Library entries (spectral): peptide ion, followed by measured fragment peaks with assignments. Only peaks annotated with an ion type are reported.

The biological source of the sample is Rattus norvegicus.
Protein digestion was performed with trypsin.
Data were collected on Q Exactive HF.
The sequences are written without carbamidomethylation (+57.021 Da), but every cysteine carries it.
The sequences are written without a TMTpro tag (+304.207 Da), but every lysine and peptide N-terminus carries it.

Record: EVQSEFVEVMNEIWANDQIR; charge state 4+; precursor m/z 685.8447
120.081/58 [Imm-F]
159.092/27 [Imm-W]
175.119/11 [y1]
199.071/6 [int(SE-H2O)]
201.123/5 [int(VE-CO)]
217.082/7 [int(SE)]
219.149/7 [int(FV-CO)]
229.118/10 [int(VE)]
244.093/10 [int(NE)]
246.091/6 [int(MN)]
247.144/4 [int(FV)]
305.214/12 [intact tag]
375.133/8 [int(MNE)]
376.187/6 [int(EFV)]
416.262/13 [y3]
434.257/30 [b1]
474.201/4 [int(EVMN)]
531.288/5 [y4]
533.325/35 [b2]
645.331/26 [y5]
661.384/37 [b3]
716.368/49 [y6]
730.405/26 [b4-H2O]
748.415/15 [b4]
859.446/20 [b5-H2O]
877.458/59 [b5]
885.421/9 [y7-NH3]
902.447/100 [y7]
1006.513/7 [b6-H2O]
1015.532/19 [y8]
1024.527/42 [b6]
1123.597/17 [b7]
1144.574/8 [y9]
1252.639/17 [b8]
1258.617/11 [y10]
1351.706/4 [b9]
1389.658/8 [y11]
1725.831/8 [b12]
Match confidence: 0.99